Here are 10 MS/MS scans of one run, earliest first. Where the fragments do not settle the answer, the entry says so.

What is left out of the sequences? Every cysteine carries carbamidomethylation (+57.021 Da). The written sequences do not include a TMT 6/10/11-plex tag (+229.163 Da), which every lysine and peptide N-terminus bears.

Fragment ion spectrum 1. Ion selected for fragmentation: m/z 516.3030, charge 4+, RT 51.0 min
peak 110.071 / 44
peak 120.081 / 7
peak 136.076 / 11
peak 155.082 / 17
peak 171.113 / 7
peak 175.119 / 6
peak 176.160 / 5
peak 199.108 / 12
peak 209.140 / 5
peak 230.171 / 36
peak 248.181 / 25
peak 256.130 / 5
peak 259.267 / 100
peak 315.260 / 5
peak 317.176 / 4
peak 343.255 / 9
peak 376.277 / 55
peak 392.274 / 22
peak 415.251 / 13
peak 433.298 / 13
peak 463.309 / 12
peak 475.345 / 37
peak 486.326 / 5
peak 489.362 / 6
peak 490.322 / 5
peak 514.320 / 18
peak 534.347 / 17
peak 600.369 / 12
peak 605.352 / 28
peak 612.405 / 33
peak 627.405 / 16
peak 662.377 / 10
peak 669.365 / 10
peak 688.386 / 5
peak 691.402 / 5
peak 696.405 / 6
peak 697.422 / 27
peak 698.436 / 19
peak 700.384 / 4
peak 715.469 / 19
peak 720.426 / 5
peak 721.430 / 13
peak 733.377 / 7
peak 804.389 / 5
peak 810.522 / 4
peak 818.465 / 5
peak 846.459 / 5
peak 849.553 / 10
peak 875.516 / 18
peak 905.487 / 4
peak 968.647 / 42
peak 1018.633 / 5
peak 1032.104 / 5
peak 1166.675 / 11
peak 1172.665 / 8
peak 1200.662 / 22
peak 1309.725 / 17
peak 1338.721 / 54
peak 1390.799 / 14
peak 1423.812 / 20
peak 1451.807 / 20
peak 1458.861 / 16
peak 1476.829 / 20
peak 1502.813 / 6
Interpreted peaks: y1 at 376.28, y2 at 475.35, y3 at 612.41, b1 at 343.26, b2 at 490.32, b3 at 605.35, b4 at 662.38, b9 at 1200.66, b10++ at 669.37, y11-H2O++ at 720.43, a1 at 315.26, a9 at 1172.67, immonium H at 110.07, immonium F at 120.08, cleaved tag at 230.17
Likeliest peptide: LFN[Deamidated]GPVRGEHLHVK (prob. 50%); alternatively LFN[Deamidated]GPVRGEHIHVK (prob. 50%)

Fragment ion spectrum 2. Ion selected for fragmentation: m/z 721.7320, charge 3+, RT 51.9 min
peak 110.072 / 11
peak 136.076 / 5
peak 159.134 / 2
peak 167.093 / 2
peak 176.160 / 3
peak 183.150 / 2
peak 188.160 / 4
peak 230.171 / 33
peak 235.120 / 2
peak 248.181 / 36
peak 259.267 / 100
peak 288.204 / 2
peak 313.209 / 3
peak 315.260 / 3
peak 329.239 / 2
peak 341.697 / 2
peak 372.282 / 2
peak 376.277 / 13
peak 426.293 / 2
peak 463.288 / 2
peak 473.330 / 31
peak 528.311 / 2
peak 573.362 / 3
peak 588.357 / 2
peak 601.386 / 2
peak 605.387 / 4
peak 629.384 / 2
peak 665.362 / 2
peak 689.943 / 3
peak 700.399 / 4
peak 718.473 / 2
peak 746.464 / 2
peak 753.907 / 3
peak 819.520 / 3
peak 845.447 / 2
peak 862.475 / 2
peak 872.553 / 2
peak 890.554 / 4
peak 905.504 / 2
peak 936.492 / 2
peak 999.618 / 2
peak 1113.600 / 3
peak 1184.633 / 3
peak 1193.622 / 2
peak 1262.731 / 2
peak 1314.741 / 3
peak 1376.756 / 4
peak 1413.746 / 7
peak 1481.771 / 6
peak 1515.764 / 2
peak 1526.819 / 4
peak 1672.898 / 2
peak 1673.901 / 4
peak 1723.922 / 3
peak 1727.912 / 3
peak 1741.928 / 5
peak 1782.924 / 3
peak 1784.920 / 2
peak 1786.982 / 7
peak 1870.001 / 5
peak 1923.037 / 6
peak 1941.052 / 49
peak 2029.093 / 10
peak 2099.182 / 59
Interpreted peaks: y1 at 376.28, y5 at 905.50, y7 at 1113.60, y8 at 1184.63, y10 at 1413.75, y11 at 1526.82, y12 at 1673.90, y13 at 1786.98, b2-CH4SO at 426.29, b3-CH4SO at 573.36, b13-CH4SO at 1723.92, precursor-CH4SO+++ at 700.40, immonium H at 110.07, cleaved tag at 230.17
Likeliest peptide: M[Oxidation]LFITQAHAHLQEK with a sodium ion in place of a proton (+21.982 Da); the site is not settled (prob. 40%)

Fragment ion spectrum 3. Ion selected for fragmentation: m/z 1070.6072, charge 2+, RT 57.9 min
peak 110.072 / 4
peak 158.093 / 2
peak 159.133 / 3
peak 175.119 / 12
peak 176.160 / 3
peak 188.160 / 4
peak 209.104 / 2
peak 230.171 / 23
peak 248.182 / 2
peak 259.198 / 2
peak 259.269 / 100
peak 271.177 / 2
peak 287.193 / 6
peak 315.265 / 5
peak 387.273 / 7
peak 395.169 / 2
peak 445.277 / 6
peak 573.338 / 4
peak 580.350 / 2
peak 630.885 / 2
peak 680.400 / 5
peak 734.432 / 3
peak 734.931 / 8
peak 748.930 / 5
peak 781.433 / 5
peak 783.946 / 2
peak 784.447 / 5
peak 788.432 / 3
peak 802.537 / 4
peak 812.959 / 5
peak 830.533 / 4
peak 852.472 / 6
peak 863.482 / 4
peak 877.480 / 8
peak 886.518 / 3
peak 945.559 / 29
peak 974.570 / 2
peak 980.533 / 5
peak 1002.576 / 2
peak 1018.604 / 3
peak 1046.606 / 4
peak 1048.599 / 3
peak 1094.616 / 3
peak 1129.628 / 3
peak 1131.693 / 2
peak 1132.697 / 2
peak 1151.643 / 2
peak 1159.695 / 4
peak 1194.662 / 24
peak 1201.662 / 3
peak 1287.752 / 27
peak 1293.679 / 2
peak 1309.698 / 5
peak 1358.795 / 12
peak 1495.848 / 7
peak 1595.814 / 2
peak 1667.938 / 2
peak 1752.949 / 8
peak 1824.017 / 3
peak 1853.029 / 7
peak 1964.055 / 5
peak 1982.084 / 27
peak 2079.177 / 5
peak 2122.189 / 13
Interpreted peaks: y1 at 175.12, y3 at 387.27, y5 at 573.34, y7 at 781.43, y8 at 852.47, y9 at 980.53, y11 at 1194.66, y12 at 1309.70, y14 at 1853.03, b1 at 287.19, b3 at 830.53, b4 at 945.56, b5 at 1046.61, b6 at 1159.70, b7 at 1287.75, b8 at 1358.80, b9 at 1495.85, b10++ at 783.95, b12 at 1752.95, y1-NH3 at 158.09, y2-NH3 at 271.18, a1 at 259.20, a2 at 445.28, a3 at 802.54, a6 at 1131.69, int AH at 209.10, int HAGE at 395.17, immonium H at 110.07, cleaved tag at 230.17, b10++ isotope at 784.45, a6 isotope at 1132.70
Likeliest peptide: GWKDTIQAHAGEVLR selected as M+1 (prob. 99%)
Protein's organism: Bacillus subtilis

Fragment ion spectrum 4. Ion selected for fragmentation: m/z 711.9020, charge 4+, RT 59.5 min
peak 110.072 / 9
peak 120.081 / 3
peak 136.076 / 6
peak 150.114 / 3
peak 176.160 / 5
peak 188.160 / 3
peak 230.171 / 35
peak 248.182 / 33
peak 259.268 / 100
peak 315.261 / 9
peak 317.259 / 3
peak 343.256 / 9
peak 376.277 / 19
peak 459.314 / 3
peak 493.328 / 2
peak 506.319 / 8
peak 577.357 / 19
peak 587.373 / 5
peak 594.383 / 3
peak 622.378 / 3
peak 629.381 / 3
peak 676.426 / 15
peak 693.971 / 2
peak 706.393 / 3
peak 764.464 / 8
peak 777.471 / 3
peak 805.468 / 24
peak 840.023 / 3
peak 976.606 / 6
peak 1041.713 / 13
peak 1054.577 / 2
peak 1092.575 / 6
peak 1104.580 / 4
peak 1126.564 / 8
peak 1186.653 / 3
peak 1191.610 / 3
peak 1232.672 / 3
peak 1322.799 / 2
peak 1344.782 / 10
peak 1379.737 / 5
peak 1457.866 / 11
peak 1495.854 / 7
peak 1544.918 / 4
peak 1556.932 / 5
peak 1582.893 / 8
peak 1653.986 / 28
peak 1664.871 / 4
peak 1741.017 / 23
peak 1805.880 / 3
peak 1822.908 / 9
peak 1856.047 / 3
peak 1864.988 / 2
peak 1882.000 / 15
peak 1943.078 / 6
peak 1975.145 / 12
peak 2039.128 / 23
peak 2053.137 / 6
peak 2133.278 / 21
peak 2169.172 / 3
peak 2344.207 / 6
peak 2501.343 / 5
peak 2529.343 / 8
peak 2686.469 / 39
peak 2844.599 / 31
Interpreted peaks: none made
Likeliest peptide: no reliable match

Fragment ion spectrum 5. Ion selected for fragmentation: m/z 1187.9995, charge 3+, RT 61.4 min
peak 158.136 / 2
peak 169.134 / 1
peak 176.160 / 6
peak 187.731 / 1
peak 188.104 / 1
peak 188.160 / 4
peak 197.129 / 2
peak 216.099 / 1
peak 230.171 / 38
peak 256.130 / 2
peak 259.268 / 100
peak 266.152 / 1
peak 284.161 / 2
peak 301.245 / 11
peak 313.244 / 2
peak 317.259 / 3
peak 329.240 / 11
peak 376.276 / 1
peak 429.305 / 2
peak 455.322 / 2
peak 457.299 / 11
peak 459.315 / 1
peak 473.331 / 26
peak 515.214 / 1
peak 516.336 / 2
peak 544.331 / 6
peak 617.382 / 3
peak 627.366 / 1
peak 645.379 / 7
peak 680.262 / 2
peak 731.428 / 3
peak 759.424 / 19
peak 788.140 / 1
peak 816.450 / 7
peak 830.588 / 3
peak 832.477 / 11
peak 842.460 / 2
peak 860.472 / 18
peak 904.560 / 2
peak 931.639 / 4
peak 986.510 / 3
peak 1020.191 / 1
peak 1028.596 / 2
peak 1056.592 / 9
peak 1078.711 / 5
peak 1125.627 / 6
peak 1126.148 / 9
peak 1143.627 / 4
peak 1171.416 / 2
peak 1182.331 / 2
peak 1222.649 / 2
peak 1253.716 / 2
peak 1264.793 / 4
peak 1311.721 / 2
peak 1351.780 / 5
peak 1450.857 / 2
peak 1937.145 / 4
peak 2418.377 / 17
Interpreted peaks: y1 at 376.28, y2 at 473.33, y3 at 830.59, y4 at 931.64, y5 at 1078.71, y6 at 1264.79, y8 at 1450.86, y9++ at 904.56, y10 at 1937.15, y15 at 2418.38, b1 at 329.24, b2 at 457.30, b3 at 544.33, b4 at 645.38, b5 at 759.42, b6 at 860.47, b8 at 1056.59, b9 at 1143.63, b11 at 1311.72, y2-H2O at 455.32, b4-H2O at 627.37, b6-H2O at 842.46, a1 at 301.25, a2 at 429.31, a3 at 516.34, a4 at 617.38, a5 at 731.43, a6 at 832.48, a8 at 1028.60, int PV-CO at 169.13, int QS-CO at 188.10, int PV at 197.13, int QS at 216.10, int SPA at 256.13, int PAP at 266.15, int PVS at 284.16, int TK at 459.32, cleaved tag at 230.17
Likeliest peptide: VQSTNTPVSPAPSEEKGEWFTKPK selected as M+1 (prob. 99%)
Protein's organism: Bacillus subtilis

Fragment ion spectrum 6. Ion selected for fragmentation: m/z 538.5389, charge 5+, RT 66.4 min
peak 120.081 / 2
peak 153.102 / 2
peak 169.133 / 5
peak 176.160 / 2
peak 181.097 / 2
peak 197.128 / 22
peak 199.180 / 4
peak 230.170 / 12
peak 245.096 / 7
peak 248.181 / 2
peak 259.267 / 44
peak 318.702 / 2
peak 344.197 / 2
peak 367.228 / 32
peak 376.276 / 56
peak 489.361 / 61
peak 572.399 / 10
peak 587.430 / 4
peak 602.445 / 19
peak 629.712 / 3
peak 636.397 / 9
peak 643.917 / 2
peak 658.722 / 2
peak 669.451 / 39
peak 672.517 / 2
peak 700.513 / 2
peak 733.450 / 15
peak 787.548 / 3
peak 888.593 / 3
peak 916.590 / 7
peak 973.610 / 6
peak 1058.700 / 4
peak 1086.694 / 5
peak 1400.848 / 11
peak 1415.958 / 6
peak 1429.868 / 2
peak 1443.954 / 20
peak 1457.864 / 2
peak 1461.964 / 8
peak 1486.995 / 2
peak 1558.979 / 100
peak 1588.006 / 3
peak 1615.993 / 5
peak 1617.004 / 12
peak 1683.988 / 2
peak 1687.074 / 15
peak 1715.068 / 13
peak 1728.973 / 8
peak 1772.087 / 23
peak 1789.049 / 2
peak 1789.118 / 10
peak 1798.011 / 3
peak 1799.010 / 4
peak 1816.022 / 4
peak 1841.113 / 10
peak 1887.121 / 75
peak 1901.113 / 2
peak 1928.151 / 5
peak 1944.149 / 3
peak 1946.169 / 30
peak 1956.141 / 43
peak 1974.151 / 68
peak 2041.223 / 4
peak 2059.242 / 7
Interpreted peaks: y1 at 376.28, y2 at 489.36, y3 at 602.45, b1 at 587.43, b2 at 700.51, b3 at 787.55, b4 at 916.59, b5 at 973.61, b6 at 1086.69, b7 at 1443.95, b8 at 1558.98, b9 at 1615.99, b10 at 1715.07, b11 at 1772.09, b12 at 1887.12, b12+++ at 629.71, b13 at 1974.15, b13+++ at 658.72, b13-H2O at 1956.14, a2 at 672.52, a4 at 888.59, a6 at 1058.70, a7 at 1415.96, a9 at 1588.01, a10 at 1687.07, cleaved tag at 230.17
Likeliest peptide: KLSEGIKN[Deamidated]GVGN[Deamidated]SILIK (prob. 95%)
Protein's organism: Bacillus subtilis

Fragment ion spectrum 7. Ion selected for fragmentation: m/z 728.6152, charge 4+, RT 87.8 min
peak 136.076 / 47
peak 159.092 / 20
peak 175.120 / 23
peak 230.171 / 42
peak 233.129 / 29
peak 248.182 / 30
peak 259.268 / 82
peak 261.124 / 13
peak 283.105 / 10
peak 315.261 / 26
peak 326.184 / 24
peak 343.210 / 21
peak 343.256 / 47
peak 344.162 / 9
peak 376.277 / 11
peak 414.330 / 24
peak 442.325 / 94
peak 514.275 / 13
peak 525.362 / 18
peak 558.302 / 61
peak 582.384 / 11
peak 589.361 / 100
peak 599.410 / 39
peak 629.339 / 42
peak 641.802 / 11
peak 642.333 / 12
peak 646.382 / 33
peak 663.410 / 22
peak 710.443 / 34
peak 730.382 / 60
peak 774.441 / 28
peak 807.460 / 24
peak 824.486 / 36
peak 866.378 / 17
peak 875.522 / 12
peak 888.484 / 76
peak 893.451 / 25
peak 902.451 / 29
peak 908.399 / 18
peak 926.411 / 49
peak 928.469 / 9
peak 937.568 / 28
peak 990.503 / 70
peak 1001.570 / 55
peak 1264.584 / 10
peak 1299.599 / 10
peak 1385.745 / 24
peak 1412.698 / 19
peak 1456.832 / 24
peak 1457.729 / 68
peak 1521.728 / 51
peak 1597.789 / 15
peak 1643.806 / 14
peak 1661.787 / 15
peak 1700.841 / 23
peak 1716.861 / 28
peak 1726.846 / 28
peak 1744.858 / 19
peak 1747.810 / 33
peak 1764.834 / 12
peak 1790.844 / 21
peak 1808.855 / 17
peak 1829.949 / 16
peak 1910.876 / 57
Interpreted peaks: y1 at 175.12, y3 at 343.21, y6 at 558.30, y7 at 629.34, y8 at 730.38, y9 at 893.45, y10 at 990.50, y16 at 1747.81, y17 at 1910.88, b1 at 343.26, b2 at 442.33, b3 at 589.36, b4 at 646.38, b5 at 774.44, b6 at 888.48, b7 at 1001.57, b11 at 1521.73, b13 at 1808.86, y3-NH3 at 326.18, b3-CH4SO at 525.36, b4-CH4SO at 582.38, b5-CH4SO at 710.44, b6-CH4SO at 824.49, b7-CH4SO at 937.57, b11-CH4SO at 1457.73, b12-CH4SO at 1643.81, b13-CH4SO at 1744.86, b13-H2O at 1790.84, a1 at 315.26, a2 at 414.33, int PY-CO at 233.13, int PY at 261.12, immonium Y at 136.08, immonium W at 159.09, cleaved tag at 230.17
Likeliest peptide: IVM[Oxidation]GQNLYGYDWTLPYTAGGTPAR plus a sodium ion in place of a proton (+21.982 Da), site not determined (prob. 90%)

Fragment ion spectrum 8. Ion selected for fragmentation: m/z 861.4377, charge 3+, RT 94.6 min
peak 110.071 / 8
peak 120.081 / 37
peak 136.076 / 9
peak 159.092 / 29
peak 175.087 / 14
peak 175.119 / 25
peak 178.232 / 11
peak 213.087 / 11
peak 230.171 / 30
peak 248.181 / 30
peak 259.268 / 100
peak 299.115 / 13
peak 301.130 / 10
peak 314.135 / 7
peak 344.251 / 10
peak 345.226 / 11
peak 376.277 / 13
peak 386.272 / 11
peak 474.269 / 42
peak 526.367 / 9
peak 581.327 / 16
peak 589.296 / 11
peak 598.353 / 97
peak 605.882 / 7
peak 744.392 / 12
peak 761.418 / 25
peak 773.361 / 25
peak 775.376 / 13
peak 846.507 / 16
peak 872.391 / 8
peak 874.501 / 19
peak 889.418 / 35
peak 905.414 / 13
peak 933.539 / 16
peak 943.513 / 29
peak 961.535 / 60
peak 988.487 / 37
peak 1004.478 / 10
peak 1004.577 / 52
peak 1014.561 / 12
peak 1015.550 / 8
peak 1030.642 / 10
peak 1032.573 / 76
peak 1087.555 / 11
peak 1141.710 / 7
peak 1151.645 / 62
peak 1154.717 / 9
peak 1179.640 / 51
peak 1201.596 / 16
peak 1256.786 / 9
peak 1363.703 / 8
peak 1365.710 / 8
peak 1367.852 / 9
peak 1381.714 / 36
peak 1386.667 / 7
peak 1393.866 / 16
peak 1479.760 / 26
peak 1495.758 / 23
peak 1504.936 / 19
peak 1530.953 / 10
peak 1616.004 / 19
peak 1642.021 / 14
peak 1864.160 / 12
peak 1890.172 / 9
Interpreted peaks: y1 at 175.12, y3 at 345.23, y4 at 474.27, y5 at 589.30, y6 at 775.38, y7 at 889.42, y8 at 988.49, y9 at 1087.56, y10 at 1201.60, b1 at 386.27, b3 at 598.35, b4 at 761.42, b5 at 874.50, b6 at 961.54, b7 at 1032.57, b8 at 1179.64, b9 at 1381.71, b10 at 1495.76, y7-NH3 at 872.39, b3-NH3 at 581.33, b4-NH3 at 744.39, b7-H2O at 1014.56, b7-NH3 at 1015.55, b9-H2O at 1363.70, a5 at 846.51, a6 at 933.54, a7 at 1004.58, a8 at 1151.65, int PD at 213.09, int NW at 301.13, immonium F at 120.08, immonium Y at 136.08, immonium W at 159.09, cleaved tag at 230.17
Likeliest peptide: RPDYISAFW[Oxidation]NVVNWDEVAR (prob. 75%)

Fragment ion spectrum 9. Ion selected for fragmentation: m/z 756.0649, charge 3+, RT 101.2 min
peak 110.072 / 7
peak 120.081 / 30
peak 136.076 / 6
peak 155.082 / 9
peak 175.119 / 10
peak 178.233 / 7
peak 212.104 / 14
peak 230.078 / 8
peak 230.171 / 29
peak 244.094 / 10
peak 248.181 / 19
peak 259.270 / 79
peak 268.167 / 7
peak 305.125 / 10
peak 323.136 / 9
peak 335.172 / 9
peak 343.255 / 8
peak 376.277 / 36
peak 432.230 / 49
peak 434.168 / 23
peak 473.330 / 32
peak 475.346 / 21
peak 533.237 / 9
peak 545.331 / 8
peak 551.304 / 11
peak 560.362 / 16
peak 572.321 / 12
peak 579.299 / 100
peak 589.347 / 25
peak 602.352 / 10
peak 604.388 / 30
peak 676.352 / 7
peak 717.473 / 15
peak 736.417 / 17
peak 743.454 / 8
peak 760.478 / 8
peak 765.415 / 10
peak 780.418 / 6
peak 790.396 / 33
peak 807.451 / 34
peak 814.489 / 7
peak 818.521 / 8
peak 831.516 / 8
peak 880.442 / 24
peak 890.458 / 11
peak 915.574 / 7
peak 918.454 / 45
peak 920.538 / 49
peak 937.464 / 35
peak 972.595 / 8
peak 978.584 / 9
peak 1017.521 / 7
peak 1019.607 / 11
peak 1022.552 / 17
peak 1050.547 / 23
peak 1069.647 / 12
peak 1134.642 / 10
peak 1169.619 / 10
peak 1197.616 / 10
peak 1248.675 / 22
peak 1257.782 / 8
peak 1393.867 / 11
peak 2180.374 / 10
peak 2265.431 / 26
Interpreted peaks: y1 at 175.12, y5 at 589.35, y6 at 736.42, y7 at 807.45, y8 at 920.54, y9 at 1019.61, y10 at 1134.64, y11 at 1248.68, b2 at 432.23, b3 at 579.30, b4 at 676.35, b5 at 790.40, b6 at 918.45, b7 at 1017.52, y5-NH3 at 572.32, a3 at 551.30, a6 at 890.46, int PGI at 268.17, immonium F at 120.08, cleaved tag at 230.17
Likeliest peptide: SDFPNQVNN[Deamidated]VLAFPGIFR selected as M+1 (prob. 90%)
Protein's organism: Bacillus subtilis

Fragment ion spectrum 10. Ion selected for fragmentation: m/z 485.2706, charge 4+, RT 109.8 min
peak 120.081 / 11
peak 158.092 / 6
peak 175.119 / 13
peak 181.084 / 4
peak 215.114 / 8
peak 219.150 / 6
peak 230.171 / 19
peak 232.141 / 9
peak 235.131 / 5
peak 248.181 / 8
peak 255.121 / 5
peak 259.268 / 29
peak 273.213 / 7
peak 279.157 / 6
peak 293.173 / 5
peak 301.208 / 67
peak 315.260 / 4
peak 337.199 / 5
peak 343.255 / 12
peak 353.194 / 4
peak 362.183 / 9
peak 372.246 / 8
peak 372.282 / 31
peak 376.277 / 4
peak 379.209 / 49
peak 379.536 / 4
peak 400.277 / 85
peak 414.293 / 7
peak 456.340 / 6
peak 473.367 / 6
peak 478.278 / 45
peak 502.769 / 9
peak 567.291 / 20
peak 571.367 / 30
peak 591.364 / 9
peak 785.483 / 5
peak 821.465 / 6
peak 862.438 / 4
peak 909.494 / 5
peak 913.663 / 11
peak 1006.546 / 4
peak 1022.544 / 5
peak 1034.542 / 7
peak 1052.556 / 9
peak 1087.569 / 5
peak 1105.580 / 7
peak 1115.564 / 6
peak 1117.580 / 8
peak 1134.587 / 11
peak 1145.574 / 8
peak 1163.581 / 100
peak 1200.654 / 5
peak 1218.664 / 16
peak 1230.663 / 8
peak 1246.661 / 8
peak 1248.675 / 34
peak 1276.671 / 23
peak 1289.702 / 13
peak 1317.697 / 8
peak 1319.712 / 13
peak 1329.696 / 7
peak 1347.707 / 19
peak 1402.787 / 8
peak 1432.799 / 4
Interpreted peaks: y1 at 175.12, y2 at 232.14, y3 at 379.21, y4 at 478.28, y5 at 591.36, b1 at 343.26, b2 at 456.34, b3 at 571.37, b8 at 1163.58, b9 at 1276.67, b10 at 1347.71, y1-NH3 at 158.09, y2-NH3 at 215.11, y3-NH3 at 362.18, b8-H2O at 1145.57, b10-H2O at 1329.70, a1 at 315.26, a9 at 1248.68, a10 at 1319.71, immonium F at 120.08, cleaved tag at 230.17
Likeliest peptide: LLDIQSPELAIVFGR plus a calcium ion in place of two protons (+37.947 Da), site not determined (prob. 90%)
Protein's organism: Bacillus subtilis

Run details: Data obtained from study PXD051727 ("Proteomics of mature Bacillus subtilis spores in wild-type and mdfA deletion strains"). The sample material stems from Bacillus subtilis PY79. Experimental condition: strain: PY79; material: mature spores; extract: high pH reversed-phase peptide fraction; fraction: 6. Enzymatic digestion was performed using trypsin. The spectra were recorded on Orbitrap Fusion.